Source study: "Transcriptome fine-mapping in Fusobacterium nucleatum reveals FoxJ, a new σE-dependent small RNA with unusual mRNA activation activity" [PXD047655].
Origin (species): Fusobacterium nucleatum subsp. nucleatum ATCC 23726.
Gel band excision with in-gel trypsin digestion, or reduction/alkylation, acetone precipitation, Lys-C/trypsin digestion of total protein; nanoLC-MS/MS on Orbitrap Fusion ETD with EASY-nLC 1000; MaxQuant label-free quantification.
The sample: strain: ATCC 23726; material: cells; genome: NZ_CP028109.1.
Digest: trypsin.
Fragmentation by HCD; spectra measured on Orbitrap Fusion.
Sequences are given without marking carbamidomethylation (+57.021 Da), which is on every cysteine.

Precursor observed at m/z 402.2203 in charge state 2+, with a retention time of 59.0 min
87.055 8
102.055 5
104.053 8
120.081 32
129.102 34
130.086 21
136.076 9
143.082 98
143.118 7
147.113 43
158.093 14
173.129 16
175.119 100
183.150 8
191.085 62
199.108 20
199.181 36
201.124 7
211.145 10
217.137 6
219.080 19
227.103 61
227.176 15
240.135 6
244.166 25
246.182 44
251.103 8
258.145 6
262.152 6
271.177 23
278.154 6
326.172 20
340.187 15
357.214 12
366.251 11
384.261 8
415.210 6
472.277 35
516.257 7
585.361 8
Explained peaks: 102.055 immonium E | 104.053 immonium M | 129.102 y1-H2O | 130.086 y1-NH3 | 147.113 y1 | 191.085 a2 | 219.080 b2 | 246.182 y2 | 326.172 int PEV | 340.187 int LPE | 357.214 y3-H2O | 472.277 y4 | 585.361 y5
Proposed peptide: SMLPEVK - strong
Modified residues: none; Molecular formula: C35H62N8O11S; Monoisotopic mass: 802.4259 Da; Bond coverage: 4 of 6; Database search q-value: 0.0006; Measured neutral mass: 802.426 Da; Order not shown by the fragments: S1-M2, P4-E5